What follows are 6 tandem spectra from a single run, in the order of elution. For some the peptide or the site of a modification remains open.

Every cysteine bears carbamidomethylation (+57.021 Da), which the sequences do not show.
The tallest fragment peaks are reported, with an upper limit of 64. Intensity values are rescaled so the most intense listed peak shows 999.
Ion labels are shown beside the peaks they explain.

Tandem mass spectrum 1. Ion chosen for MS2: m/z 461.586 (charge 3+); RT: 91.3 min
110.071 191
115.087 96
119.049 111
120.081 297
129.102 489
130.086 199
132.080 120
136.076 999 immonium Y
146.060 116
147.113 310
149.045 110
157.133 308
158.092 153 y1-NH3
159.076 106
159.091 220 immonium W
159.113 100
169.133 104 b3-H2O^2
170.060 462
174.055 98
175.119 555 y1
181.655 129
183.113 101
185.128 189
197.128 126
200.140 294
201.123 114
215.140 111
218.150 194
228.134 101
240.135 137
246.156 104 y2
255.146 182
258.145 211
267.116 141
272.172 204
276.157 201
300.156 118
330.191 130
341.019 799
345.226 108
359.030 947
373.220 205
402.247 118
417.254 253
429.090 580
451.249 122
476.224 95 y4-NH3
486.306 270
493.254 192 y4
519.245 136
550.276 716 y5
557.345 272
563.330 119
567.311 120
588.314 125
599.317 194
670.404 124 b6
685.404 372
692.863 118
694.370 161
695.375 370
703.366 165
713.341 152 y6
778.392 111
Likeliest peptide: KIIVDTYGGW[Trp->Kynurenin]AR
Match confidence: tentative, 40%
Runners-up: none in contention

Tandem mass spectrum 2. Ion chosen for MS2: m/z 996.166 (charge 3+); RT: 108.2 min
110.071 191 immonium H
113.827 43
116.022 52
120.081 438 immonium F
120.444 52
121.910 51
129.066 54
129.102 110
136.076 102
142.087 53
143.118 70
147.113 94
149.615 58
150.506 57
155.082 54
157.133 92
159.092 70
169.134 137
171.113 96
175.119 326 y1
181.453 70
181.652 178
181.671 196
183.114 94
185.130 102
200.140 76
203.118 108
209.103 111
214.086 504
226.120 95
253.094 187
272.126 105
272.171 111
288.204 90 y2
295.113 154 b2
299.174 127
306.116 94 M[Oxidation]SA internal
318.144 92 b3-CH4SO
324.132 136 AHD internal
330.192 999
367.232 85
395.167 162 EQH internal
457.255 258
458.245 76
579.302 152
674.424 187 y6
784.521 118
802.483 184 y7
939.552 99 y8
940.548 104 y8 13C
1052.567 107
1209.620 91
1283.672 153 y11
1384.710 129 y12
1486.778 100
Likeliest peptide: FM[Oxidation]SAGDLAIAAHDALTTSEQHQATTILR isolated at M+1
Match confidence: good, 90%
Runners-up: none in contention

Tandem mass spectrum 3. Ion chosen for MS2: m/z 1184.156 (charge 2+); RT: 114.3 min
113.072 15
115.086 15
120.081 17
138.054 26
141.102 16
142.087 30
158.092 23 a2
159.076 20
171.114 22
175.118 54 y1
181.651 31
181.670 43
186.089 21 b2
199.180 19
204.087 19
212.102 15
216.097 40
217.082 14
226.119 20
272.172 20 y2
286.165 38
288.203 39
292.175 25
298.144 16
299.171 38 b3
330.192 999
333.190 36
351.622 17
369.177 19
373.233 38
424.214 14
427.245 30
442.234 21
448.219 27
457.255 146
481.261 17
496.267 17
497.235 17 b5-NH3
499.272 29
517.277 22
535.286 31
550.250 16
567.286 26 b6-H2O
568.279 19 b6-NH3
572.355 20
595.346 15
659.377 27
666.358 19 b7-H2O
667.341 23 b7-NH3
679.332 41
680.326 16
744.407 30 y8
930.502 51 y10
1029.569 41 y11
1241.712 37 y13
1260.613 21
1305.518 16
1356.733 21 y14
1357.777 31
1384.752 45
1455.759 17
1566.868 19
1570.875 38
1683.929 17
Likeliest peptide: NALNTAVIGGVDLVVSVGGTGVTPR isolated at M+1
Match confidence: good, 90%
Runners-up: none in contention

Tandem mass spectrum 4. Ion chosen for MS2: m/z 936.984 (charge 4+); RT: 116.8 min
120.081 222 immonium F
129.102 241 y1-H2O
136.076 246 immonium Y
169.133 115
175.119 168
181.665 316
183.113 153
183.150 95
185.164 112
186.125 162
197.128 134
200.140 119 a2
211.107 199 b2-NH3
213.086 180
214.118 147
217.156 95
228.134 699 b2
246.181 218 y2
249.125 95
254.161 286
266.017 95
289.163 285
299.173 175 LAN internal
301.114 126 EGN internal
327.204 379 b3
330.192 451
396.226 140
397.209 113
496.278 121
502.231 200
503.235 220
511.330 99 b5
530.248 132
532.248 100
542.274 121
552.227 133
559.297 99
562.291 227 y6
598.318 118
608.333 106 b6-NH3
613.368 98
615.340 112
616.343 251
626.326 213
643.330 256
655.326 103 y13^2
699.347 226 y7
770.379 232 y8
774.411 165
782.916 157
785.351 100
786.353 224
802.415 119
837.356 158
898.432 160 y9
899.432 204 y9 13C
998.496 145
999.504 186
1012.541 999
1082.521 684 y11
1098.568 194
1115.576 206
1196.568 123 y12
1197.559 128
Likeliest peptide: LNVLANIVGKPYSQIFTEFEGNLNPSQAHGSGDVK isolated at M+1
Match confidence: good, 90%
Runners-up: none in contention

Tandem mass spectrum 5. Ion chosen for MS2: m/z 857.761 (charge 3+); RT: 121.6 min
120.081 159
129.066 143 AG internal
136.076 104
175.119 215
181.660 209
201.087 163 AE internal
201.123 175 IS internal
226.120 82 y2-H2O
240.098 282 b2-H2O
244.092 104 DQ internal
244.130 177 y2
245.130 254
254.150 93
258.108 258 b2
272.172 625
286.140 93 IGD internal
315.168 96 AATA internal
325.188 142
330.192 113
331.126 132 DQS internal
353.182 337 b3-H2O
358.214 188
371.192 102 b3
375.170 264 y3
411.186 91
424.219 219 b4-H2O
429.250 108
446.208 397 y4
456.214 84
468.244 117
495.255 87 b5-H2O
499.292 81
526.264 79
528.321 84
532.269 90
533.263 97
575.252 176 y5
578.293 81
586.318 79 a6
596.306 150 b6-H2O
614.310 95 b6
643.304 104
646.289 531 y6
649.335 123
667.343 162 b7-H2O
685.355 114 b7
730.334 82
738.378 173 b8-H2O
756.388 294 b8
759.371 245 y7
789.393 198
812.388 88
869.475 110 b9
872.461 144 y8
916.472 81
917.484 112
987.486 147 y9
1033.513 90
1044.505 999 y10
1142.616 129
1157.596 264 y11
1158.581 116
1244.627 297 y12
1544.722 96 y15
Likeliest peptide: EQIAATAAISAGDQSIGDLIAEAMD[Dehydrated]K
Match confidence: good, 90%
Runners-up: none in contention

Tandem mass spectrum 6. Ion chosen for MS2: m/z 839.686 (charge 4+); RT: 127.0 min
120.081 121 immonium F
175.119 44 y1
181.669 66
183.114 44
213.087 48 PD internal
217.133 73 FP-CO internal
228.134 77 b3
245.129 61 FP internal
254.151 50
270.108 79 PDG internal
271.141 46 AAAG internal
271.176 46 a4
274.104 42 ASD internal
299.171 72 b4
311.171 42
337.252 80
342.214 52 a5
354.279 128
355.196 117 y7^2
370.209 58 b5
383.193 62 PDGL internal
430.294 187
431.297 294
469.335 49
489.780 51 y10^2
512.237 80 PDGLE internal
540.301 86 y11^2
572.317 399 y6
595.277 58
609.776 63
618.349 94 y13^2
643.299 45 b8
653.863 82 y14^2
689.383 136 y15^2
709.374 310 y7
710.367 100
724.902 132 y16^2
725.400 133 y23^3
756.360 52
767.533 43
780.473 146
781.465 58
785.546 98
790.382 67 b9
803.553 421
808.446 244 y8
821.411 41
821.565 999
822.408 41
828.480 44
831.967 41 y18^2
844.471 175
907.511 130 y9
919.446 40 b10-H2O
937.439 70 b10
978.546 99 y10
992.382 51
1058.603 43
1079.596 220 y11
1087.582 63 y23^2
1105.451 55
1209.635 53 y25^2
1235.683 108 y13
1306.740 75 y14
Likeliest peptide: GAVAASDAFFPFPDGLETLAAAGVTAVVHPGGSVR isolated at M+1
Match confidence: firm, 99%
Runners-up: none in contention

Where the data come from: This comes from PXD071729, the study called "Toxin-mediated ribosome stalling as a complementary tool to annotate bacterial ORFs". Source organism: Mycobacterium tuberculosis H37Rv. Enzymatic digestion was performed using trypsin. Run on Orbitrap Eclipse.